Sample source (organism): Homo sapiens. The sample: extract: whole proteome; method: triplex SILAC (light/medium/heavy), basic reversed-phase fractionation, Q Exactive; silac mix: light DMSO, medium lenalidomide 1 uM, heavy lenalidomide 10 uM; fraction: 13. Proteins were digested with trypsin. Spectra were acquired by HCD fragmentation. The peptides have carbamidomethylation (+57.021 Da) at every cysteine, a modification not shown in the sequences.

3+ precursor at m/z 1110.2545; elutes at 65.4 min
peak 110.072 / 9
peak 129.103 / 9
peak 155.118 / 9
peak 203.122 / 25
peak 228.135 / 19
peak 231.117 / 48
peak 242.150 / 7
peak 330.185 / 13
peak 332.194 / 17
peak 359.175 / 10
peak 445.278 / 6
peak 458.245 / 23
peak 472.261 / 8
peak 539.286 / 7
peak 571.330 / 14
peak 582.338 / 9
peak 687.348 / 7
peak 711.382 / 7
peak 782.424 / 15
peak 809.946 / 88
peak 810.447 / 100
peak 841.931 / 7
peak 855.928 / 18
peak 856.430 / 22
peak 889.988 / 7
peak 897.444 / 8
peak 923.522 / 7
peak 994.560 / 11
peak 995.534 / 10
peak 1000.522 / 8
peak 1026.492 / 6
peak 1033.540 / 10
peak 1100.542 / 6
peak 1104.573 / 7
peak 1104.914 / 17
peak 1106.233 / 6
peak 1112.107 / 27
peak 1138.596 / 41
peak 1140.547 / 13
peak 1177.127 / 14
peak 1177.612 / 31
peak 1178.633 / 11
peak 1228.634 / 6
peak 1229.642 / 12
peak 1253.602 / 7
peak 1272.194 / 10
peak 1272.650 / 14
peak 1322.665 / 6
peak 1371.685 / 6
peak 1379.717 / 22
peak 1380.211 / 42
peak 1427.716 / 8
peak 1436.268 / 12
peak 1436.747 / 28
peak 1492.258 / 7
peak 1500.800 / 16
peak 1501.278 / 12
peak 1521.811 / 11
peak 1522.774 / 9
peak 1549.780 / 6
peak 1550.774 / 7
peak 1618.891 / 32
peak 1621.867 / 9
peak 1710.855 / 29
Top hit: VMVQINTSGEESKHGLPPSETIAIVEHINAK - 0.99
Neutral mass: 3327.742 Da
What each peak is: 110.072 imm(H) | 129.103 y_1-H2O | 203.122 a_2 | 228.135 int(VQ) | 231.117 b_2 | 242.150 int(QI) | 330.185 b_3 | 332.194 y_3 | 359.175 int(MVQ) | 445.278 y_4 | 458.245 b_4 | 472.261 int(MVQI) | 571.330 b_5 | 582.338 y_5 | 711.382 y_6 | 809.946 y_15^2 | 810.447 y_7 | 855.928 b_16^2 | 856.430 b_8-NH3 | 923.522 y_8 | 994.560 y_9 | 1000.522 y_28^3 | 1033.540 y_29^3 | 1104.573 precursor-NH3^3 | 1104.914 precursor-NH3^3 M+1 | 1228.634 y_23^2 | 1379.717 y_26^2 | 1380.211 y_26^2 M+1 | 1427.716 y_27-NH3^2 | 1436.268 y_27^2 | 1521.811 y_14 | 1618.891 y_15 | 1710.855 b_16